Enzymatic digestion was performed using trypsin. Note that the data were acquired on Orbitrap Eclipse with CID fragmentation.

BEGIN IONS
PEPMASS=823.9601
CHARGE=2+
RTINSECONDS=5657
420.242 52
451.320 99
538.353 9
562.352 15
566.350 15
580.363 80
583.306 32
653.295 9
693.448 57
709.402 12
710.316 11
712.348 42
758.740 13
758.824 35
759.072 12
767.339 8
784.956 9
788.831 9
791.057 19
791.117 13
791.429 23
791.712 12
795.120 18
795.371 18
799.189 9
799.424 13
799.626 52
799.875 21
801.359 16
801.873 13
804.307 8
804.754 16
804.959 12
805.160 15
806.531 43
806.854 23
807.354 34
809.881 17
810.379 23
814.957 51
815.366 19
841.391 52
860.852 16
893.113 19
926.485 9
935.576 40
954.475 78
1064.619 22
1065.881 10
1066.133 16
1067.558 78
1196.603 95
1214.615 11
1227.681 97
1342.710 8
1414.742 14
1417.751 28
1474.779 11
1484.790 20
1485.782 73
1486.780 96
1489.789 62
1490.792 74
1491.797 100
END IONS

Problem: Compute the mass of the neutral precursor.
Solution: Computed: 1645.906 Da. Method: (m/z − 1.00728) × 2.

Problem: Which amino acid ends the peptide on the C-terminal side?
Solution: K, that is, lysine.

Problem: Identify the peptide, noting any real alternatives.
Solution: (tmtpro)-DYEELLEK(tmtpro) (prob. 0.99)

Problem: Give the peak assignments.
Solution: 451.320 [y1]; 1227.681 [y7]; 1196.603 [b7]; 580.363 [y2]; 954.475 [b5]; 1067.558 [b6]; 693.448 [y3]; 841.391 [b4]; 420.242 [b1]; 814.957 [p-H2O++]; 806.531 [y4]; 712.348 [b3]; 935.576 [y5]; 583.306 [b2]; 1064.619 [y6]; 562.352 [y2-H2O]; 926.485 [a5]